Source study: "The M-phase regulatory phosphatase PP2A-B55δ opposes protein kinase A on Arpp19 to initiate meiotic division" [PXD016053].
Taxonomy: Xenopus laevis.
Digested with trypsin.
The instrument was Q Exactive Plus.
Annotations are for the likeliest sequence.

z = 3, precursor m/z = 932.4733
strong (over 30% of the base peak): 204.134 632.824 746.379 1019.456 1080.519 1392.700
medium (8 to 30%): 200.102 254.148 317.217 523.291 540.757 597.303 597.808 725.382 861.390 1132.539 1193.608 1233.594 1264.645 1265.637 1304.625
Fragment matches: y2 +GK at 204.13; y3 +I at 317.22; y8 at 861.39; y10 +SA at 1019.46; y11 +I at 1132.54; y12 +T at 1233.59; y13 +A at 1304.63; b5 at 523.29; b7 +TT at 725.38; b10 +PEE at 1080.52; b10²⁺ at 540.76; b11 +I at 1193.61; b11²⁺ at 597.30; b12 +A at 1264.65; b12²⁺ at 632.82; b13 +Q at 1392.70; b14²⁺ +V at 746.38; AQ internal at 200.10; b11²⁺ isotope at 597.81
Matches:
  [Gln->pyro-Glu]-QSKPVTTPEEIAQVATISANGDEEIGK: high, 99%
Modifications: cyclisation to pyroglutamate on the N-terminus | Chemical formula: C119H195N31O46 | Calculated monoisotopic mass: 2794.3872 Da | Mass error: +3.9 ppm | Measured neutral mass: 2794.398 Da